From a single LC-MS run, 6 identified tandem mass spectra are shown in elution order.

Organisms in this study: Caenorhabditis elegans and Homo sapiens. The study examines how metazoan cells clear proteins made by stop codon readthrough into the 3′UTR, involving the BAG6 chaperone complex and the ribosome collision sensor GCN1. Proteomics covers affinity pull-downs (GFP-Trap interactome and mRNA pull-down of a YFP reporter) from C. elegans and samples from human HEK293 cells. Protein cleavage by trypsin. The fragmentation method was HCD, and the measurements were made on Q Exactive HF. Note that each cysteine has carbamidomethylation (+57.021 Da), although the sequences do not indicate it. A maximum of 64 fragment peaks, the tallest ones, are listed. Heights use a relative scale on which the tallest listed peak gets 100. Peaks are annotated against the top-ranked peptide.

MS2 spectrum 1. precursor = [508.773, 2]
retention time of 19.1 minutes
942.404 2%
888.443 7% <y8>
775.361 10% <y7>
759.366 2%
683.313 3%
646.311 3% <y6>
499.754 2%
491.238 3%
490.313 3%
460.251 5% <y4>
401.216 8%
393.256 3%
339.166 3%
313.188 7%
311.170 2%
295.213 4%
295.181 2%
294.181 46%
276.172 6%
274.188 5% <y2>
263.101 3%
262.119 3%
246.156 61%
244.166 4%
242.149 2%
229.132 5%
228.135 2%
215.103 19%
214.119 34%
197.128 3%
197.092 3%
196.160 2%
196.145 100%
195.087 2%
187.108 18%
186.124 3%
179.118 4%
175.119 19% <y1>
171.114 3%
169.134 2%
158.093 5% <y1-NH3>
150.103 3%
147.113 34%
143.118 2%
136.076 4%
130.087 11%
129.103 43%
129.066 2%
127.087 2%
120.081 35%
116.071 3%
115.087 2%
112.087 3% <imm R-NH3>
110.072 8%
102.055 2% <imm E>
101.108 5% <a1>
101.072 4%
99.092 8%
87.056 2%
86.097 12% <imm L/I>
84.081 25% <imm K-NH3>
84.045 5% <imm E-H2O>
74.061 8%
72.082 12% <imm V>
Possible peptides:
- KLEADGEVR - probable, 90%
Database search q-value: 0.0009
Measured neutral mass: 1015.531 Da

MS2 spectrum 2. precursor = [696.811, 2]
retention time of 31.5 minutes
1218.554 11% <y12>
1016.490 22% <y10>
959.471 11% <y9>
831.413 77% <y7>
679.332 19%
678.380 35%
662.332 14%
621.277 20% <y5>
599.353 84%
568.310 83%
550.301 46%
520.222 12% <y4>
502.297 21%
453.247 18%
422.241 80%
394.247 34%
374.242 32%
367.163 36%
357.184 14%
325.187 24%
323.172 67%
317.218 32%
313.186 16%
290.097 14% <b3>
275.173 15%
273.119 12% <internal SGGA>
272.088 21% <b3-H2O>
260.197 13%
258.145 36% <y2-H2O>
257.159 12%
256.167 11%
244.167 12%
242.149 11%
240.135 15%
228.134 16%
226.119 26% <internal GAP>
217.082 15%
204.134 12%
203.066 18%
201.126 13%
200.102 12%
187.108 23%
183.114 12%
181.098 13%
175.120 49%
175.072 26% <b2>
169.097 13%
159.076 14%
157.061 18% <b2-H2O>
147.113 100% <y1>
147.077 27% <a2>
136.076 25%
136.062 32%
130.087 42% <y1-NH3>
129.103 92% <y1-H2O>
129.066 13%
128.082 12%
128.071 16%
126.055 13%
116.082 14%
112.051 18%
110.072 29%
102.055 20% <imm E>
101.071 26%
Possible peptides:
- SSDSGGAPLTEDEK - secure, 99%
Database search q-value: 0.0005
Measured neutral mass: 1391.607 Da

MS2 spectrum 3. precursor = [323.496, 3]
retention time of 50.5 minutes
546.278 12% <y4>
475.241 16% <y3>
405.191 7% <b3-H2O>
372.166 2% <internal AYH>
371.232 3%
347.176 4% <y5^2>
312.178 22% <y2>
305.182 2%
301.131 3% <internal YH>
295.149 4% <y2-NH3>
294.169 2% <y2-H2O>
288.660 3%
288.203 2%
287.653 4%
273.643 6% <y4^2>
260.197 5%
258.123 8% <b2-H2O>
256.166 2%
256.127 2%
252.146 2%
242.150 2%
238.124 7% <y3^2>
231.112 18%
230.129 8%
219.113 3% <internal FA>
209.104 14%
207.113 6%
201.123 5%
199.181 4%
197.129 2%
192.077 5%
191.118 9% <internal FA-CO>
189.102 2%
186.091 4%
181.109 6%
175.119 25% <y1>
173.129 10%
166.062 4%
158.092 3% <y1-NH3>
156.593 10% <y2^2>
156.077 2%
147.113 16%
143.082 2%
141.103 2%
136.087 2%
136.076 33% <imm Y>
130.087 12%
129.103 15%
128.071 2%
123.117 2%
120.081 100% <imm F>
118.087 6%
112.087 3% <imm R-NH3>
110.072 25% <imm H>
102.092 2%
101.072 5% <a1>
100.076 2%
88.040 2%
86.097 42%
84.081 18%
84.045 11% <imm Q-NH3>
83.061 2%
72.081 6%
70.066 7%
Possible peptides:
- QFFAYHR - secure, 99%
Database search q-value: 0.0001
Measured neutral mass: 967.466 Da

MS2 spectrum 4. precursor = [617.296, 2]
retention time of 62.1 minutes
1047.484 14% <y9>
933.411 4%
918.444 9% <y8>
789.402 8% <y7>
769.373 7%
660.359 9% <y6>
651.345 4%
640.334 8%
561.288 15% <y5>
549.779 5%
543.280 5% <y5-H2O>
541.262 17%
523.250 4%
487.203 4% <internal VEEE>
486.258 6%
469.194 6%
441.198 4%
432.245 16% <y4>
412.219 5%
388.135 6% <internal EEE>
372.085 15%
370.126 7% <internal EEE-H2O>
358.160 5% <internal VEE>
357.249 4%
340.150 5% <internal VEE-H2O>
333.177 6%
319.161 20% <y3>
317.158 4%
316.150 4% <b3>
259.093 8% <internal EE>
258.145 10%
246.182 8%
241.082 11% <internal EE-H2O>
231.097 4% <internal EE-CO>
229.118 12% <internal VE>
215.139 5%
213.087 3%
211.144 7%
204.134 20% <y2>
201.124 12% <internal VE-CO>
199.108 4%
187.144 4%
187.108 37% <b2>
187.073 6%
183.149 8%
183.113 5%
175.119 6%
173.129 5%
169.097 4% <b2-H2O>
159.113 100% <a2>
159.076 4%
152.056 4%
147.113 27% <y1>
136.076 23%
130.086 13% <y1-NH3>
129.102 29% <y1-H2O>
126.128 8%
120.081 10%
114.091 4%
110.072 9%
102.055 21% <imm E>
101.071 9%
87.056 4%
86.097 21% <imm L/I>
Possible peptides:
- SVEEEVEIDGK - secure, 99%
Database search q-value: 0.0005
Measured neutral mass: 1232.577 Da

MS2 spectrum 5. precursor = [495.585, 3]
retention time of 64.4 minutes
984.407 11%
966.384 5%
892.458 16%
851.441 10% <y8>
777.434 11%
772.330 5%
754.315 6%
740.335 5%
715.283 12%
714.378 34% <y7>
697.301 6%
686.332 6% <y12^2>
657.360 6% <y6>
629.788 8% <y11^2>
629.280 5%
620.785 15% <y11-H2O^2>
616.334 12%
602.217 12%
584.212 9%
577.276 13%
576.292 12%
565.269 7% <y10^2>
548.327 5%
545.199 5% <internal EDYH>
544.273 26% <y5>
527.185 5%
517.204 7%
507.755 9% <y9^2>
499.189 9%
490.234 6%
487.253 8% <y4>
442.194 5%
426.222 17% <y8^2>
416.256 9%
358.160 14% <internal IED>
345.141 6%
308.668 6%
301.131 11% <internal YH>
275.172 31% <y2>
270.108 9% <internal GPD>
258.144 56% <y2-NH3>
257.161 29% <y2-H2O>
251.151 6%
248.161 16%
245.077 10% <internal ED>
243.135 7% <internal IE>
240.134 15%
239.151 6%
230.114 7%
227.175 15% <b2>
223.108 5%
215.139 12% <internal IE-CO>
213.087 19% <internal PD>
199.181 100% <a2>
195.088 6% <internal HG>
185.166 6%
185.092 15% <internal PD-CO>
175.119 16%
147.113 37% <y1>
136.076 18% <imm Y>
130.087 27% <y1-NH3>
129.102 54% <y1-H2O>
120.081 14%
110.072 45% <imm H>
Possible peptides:
- IIEDYHGLGPDQK - secure, 99%
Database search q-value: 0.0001
Measured neutral mass: 1483.733 Da

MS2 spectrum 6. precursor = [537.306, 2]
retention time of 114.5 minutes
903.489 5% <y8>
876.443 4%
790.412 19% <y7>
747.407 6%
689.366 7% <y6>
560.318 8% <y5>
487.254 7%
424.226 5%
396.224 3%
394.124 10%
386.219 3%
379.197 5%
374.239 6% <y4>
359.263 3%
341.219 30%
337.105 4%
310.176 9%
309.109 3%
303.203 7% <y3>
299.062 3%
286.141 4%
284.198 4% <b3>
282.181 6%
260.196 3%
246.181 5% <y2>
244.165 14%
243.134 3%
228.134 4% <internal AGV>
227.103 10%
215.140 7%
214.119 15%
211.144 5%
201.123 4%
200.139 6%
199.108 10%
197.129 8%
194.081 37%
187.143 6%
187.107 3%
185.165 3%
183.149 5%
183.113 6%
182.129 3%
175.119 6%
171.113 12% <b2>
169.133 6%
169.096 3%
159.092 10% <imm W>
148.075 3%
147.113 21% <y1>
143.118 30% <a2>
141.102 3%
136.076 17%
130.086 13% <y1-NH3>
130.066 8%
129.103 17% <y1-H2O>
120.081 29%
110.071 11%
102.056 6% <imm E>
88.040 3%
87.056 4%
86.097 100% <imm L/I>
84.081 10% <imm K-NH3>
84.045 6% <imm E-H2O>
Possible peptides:
- GLITEWAGVK - secure, 99%
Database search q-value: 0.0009
Measured neutral mass: 1072.597 Da